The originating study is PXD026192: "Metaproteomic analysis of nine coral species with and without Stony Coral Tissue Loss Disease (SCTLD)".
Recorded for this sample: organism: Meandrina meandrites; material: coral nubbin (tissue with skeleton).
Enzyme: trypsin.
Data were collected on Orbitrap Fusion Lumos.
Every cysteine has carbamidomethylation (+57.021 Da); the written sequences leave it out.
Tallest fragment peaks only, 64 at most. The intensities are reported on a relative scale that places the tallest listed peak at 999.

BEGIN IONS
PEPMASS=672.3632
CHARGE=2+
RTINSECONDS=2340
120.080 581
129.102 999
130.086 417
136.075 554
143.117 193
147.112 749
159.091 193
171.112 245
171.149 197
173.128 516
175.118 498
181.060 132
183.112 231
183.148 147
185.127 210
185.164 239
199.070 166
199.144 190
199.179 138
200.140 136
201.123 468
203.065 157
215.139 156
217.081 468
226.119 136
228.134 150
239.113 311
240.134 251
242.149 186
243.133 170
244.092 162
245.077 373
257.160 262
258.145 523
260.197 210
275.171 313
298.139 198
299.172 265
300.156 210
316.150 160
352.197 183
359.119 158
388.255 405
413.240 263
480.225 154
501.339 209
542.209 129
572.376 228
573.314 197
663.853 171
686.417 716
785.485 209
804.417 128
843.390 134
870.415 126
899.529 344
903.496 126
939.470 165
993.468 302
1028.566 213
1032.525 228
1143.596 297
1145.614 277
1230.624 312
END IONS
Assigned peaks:
129.102  y1-H2O
130.086  y1-NH3
147.112  y1
173.128  a2
183.112  b2-H2O
201.123  b2
257.160  y2-H2O
258.145  y2-NH3
275.171  y2
298.139  b3-H2O
299.172  internal NAL
316.150  b3
359.119  internal DEN
388.255  y3
501.339  y4
542.209  b5-NH3
572.376  y5
663.853  prec-NH3^2
686.417  y6
785.485  y7
899.529  y8
1028.566  y9
1143.596  y10
1230.624  y11
Proposed peptides:
1. LSDENVNALIQK - 99%
PTMs: none
Calculated mass: 1342.7092 Da
Explained intensity: 48%
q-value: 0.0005
Observed mass: 1342.712 Da